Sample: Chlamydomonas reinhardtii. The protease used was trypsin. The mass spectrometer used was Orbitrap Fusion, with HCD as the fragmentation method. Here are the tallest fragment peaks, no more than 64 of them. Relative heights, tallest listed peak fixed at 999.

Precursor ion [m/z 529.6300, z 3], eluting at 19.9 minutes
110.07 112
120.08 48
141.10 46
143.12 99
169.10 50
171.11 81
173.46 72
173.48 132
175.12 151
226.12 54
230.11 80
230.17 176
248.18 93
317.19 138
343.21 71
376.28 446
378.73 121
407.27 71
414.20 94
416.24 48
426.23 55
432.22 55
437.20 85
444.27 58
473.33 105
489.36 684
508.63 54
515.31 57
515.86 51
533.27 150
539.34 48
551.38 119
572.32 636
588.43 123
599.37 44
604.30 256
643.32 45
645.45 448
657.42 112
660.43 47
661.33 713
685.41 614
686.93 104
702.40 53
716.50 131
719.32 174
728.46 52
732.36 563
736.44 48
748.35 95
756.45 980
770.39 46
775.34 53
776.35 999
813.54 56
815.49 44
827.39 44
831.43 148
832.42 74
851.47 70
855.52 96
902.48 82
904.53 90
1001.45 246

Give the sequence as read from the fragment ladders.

The neutral mass of the precursor (m/z 529.6300, 3+) is 1585.868 Da.

y series, read from the C-terminus, starting from water plus a proton (19.018):
y1 175.12: +156.10 = R
y3 317.19: +142.07 = maybe A + A
y4 432.22: +115.03 = D
y5 533.27: +101.05 = T
y6 604.30: +71.03 = A
y7 661.33: +57.03 = G
y8 732.36: +71.03 = A
y9 831.43: +99.07 = V
y10 902.48: +71.05 = A
The whole peptide (MH+) lies 684.40 above the last y ion, matching a gap of unknown composition

Here is the b series, read from the N-terminus and starting from a proton (1.007):
b(n) 416.24: +415.23 = a gap (could be W, or A + D, or E + G, after taking off the terminal +229.16, in either order)
b(n) 515.31: +99.07 = V
b(n) 572.32: +57.01 = G
b(n) 685.41: +113.09 = L/I
b(n) 756.45: +71.04 = A
b(n) 855.52: +99.07 = V

That gives {415.23}VGLAVAGATD{142.07}R; these steps do not settle the rest. L = Leu or Ile.

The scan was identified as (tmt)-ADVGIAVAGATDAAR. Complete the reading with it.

The gap of 415.23 is (tmt)-AD, calculated 415.227.
The gap of 142.07 is AA, calculated 142.074.
Peptide mass: 1585.863 Da (calculated).

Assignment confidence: confident, 99%
Fragment assignments:
| m/z | ion |
|---|---|
| 143.12 | int(GI-CO) |
| 171.11 | int(GI) |
| 175.12 | y1 |
| 230.11 | int(GAT) |
| 230.17 | tag ion |
| 317.19 | y3 |
| 416.24 | b2 |
| 432.22 | y4 |
| 515.31 | b3 |
| 533.27 | y5 |
| 572.32 | b4 |
| 604.30 | y6 |
| 643.32 | y7-H2O |
| 657.42 | a5 |
| 661.33 | y7 |
| 685.41 | b5 |
| 732.36 | y8 |
| 756.45 | b6 |
| 831.43 | y9 |
| 855.52 | b7 |
| 902.48 | y10 |